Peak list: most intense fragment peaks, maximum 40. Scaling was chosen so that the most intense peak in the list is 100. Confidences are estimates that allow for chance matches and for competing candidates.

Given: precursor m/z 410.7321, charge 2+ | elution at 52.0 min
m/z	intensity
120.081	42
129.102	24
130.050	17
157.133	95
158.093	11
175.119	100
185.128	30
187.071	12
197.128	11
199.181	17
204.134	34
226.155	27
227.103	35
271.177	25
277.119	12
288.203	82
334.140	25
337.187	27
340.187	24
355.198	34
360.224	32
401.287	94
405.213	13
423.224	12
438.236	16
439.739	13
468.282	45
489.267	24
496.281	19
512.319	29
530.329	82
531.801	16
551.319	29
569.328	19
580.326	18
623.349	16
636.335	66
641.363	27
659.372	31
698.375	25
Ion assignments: imm(F) = 120.081, y1-H2O = 129.102, a2 = 157.133, b2 = 185.128, y2 = 204.134, internal-FEG = 334.140, y4 = 360.224, y5 = 489.267, y6 = 636.335
Top hit: ALFEGVGK (prob. 98%)
Modified residues: none
Formula: C38H61N9O11
Monoisotopic mass: 819.4491 Da
Precursor mass error: +0.7 ppm
Matched intensity: 28%
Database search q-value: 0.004
Species: Dehalobacter restrictus

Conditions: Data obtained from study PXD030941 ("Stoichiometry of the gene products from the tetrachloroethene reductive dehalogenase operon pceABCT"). The sample was taken from Dehalobacter restrictus. The proteins were cleaved with trypsin. Acquired on Orbitrap Exploris 480 with HCD.